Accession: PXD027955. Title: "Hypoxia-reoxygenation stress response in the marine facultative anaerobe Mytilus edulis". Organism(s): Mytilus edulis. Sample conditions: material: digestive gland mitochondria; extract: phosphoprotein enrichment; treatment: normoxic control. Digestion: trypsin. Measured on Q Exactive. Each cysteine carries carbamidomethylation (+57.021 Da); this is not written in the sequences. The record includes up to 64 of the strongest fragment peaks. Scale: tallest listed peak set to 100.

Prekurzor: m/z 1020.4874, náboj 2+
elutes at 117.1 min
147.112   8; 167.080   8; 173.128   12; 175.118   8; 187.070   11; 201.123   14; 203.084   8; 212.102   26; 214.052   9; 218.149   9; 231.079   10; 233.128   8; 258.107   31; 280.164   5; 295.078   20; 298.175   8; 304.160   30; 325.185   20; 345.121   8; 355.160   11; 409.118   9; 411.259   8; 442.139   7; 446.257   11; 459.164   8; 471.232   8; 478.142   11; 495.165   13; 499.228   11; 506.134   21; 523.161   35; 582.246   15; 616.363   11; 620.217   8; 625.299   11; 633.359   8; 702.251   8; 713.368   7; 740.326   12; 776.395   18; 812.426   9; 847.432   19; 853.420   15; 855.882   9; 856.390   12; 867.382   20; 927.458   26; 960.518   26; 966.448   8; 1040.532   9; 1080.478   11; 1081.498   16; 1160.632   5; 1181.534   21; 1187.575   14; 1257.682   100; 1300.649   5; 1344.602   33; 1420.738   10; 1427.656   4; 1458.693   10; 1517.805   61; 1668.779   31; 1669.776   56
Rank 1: M(+15.99)M(+15.99)NNPYPSILACAVDIAK
Est. probability: 99%
Modifications: oxidation on M1 and oxidation on M2
Molecular formula: C87H142N22O28S3
Theoretical neutral mass: 2038.9526 Da
Precursor error: +3.7 ppm
Backbone bonds with an ion: 13 of 17
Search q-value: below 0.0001
Protein: Protein HID1,Mitochondrial dicarboxylate carrier,Mitochondrial dicarboxylate transporter (MEDL_43904, A0A8S3TBQ1)
Position in protein: 228-245
Observed mass: 2038.960 Da
Residues the ladder does not order: S8-I9, A13-V14, D15-I16
Fragment matches:
147.112 → y1
201.123 → y2-NH3
218.149 → y2
231.079 → b2-CH4SO
280.164 → int(PSI-H2O)
295.078 → b2
298.175 → int(PSI)
345.121 → b3-CH4SO
409.118 → b3
411.259 → int(PSIL)
446.257 → y4
459.164 → b4-CH4SO
495.165 → a4
506.134 → b4-NH3
523.161 → b4
616.363 → y6
620.217 → b5
776.395 → y7
847.432 → y8
960.518 → y9
1160.632 → y11
1257.682 → y12
1420.738 → y13
1517.805 → y14